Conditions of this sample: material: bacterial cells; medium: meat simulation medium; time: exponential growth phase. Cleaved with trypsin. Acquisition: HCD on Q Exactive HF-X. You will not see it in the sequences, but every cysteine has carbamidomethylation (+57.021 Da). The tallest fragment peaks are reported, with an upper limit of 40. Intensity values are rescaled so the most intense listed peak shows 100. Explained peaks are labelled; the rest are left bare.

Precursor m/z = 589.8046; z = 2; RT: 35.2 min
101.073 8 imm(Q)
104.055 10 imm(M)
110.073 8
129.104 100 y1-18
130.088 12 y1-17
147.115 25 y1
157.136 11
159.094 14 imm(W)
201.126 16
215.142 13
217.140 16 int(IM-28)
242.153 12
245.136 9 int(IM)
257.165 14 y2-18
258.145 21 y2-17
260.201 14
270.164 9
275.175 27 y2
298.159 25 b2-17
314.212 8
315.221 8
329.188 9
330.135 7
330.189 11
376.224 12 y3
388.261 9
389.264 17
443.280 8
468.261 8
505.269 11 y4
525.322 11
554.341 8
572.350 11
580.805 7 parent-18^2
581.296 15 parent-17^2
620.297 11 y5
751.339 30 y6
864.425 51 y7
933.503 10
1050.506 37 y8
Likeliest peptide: KWIMDETQK
Estimated confidence: 99%
Modified residues: none | Molecular formula: C52H83N13O16S | Error: +12.3 ppm | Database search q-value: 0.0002 | Source protein: Dephospho-CoA kinase (coaE, A0AAW8R8W3) | Protein positions: 94-102